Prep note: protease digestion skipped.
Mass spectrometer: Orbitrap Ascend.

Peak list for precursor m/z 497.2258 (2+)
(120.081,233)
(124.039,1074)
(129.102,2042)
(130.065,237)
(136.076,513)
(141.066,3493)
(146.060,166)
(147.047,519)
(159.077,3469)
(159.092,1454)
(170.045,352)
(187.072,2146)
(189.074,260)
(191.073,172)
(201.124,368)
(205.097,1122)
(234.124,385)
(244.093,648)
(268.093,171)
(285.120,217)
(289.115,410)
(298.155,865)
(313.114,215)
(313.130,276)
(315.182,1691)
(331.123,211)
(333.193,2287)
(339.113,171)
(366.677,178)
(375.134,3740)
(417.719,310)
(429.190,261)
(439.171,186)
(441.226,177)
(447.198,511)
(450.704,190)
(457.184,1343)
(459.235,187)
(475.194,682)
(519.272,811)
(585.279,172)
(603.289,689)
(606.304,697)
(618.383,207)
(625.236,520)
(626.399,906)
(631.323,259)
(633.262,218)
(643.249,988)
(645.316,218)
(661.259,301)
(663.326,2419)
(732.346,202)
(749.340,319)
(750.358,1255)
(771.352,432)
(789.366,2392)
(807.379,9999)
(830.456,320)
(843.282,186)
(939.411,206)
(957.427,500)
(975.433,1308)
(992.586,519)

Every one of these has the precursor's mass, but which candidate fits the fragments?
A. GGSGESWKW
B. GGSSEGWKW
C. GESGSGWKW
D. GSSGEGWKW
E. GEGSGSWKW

E; GEGSGSWKW.

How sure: very high, 99%
What each peak is: 205.10: y1 | 333.19: y2 | 519.27: y3 | 606.30: y4 | 663.33: y5 | 750.36: y6 | 807.38: y7 | 187.07: b2 | 244.09: b3 | 331.12: b4 | 661.26: b7 | 315.18: y2-H2O | 645.32: y5-H2O | 732.35: y6-H2O | 366.68: y6-H2O²⁺ | 313.11: b4-H2O | 643.25: b7-H2O | 159.08: a2 | 633.26: a7 | 289.12: int. GSGS | 459.24: int. GSWK | 159.09: immonium W